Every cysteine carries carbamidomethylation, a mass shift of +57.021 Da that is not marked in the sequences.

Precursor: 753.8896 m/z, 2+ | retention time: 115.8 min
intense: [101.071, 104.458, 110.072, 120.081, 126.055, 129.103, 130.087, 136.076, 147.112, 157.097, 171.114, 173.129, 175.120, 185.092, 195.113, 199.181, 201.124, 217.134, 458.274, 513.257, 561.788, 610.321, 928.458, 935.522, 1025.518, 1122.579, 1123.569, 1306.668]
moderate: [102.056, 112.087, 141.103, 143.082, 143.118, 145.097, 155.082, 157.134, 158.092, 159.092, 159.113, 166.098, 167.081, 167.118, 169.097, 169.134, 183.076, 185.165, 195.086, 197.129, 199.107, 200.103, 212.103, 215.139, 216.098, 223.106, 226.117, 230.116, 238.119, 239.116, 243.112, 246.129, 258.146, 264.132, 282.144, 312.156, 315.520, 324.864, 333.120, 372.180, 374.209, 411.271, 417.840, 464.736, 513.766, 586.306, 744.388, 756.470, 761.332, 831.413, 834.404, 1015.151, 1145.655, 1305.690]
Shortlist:
* TVSPPPPSSAPAGWR | 99%
Mods: none; Error: +1.3 ppm; Intensity explained: 30%; Protein match: Sensor histidine kinase inhibitor, KipI family (L490_4300, A0ABR4RI10); Residues: 2-16; Protein's organism: Bordetella bronchiseptica; Residues whose order the peaks leave open: T1-V2, S9-A10, P11-W14
Fragment ions:
112.09 imm. R-NH3
158.09 y(1)-NH3
159.09 imm. W
173.13 a(2)
175.12 y(1)
201.12 b(2)
226.12 PAG internal
264.13 SPP-H2O internal
282.14 SPP internal
464.74 y(9) 2+
513.26 y(10) 2+
561.79 y(11) 2+
586.31 y(5)
610.32 y(12) 2+
744.39 y(7)
831.41 y(8)
928.46 y(9)
1025.52 y(10)
1122.58 y(11)
1306.67 y(13)

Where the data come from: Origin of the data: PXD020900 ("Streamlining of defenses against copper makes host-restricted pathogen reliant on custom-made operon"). The sample derives from Bordetella bronchiseptica. Sample conditions: material: cells; medium: Stainer-Scholte medium. The proteins underwent trypsin digestion. Instrument for these spectra: Q Exactive.